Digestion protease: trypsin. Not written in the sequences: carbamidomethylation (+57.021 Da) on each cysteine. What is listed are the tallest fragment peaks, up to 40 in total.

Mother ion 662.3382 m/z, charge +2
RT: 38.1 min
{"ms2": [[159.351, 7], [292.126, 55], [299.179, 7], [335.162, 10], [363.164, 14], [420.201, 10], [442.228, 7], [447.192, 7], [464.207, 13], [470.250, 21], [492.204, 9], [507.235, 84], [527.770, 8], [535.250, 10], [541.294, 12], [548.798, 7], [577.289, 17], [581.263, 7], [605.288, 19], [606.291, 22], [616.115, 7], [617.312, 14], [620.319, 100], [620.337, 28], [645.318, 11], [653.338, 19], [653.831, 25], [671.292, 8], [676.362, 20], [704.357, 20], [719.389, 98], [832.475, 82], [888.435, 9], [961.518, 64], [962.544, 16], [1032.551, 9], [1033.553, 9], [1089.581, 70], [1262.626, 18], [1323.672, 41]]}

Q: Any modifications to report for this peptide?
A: The answer is no.

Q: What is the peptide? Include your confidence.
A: AYGAELVLSDGTK
Posterior probability: 0.99

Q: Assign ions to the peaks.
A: 420.20 -> y4, 507.24 -> y5 +S, 620.32 -> y6 +L, 719.39 -> y7 +V, 832.48 -> y8 +L, 961.52 -> y9 +E, 1032.55 -> y10 +A, 1089.58 -> y11 +G, 292.13 -> b3 +AYG, 363.16 -> b4 +A, 492.20 -> b5 +E, 605.29 -> b6 +L, 704.36 -> b7 +V, 676.36 -> a7, 653.34 -> precursor-H2O^2, 653.83 -> precursor-NH3^2, 1323.67 -> precursor, 1033.55 -> y10 M+1

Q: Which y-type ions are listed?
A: y4, y5, y6, y7, y8, y9, y10 and y11.

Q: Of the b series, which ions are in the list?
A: b3, b4, b5, b6 and b7.

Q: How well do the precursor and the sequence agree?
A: The theoretical m/z is 662.3432, which gives an error of -7.5 ppm.